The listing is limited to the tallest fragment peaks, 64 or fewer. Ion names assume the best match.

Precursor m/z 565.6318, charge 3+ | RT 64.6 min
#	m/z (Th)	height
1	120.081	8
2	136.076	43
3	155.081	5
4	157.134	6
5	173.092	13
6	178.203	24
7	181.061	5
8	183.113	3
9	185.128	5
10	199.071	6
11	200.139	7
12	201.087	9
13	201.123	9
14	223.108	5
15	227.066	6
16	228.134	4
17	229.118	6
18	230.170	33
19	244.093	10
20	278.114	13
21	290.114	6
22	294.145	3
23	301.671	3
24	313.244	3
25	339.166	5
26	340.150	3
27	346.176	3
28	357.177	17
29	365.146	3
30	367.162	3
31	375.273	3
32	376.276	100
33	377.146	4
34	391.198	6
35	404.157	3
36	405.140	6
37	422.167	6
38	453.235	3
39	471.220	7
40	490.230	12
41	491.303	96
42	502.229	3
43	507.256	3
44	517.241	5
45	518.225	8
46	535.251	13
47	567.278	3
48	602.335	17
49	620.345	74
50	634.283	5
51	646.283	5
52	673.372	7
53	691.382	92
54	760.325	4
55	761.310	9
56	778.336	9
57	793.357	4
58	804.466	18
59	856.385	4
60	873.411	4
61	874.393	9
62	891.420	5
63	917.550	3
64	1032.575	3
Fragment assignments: y1 (376.276), y2 (491.303), y3 (620.345), y4 (691.382), y5 (804.466), y6 (917.550), y7 (1032.575), b4 (422.167), b5 (535.251), b7 (778.336), b8 (891.420), y3-18 (602.335), y3-18^2+ (301.671), y4-18 (673.372), b3-18 (290.114), b4-18 (404.157), b4-17 (405.140), b5-18 (517.241), b5-17 (518.225), b6-17 (646.283), b7-18 (760.325), b7-17 (761.310), b8-18 (873.411), b8-17 (874.393), a5 (507.256), int(LA-28) (157.134), int(AE-28) (173.092), int(LA) (185.128), int(NL-28) (200.139), int(AE) (201.087), int(DL-28) (201.123), int(NL) (228.134), int(DL) (229.118), int(QD) (244.093), int(YN) (278.114), int(LQD) (357.177), int(SYN) (365.146), int(YNL) (391.198), int(NLQD) (471.220), imm. Y (136.076), intact tag (230.170)
Match: GSYNLQDLLAEDK(+229.16)
Estimated confidence: confident, 99%
Other contenders: none close
Modified residues: a TMT 6/10/11-plex tag on K13
Intensity explained: 85%
Backbone bonds with an ion: 9 of 12
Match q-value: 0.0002
Measured neutral mass: 1693.874 Da
Residues whose order the peaks leave open: G1-N4

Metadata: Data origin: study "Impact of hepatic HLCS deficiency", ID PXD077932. Derived from Mus musculus. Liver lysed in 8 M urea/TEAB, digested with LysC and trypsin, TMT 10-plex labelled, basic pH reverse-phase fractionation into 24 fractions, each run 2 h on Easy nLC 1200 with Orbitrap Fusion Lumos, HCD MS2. The sample: run type: fraction series; material: liver; genotype: Hlcs floxed; time: 24 h fasted; tmt mix: eGFP-injected control and iCre-injected Hlcs liver knockout; fraction: 18. Peptides were generated by digestion with trypsin. Spectra were acquired by HCD fragmentation; the instrument was Orbitrap Fusion Lumos.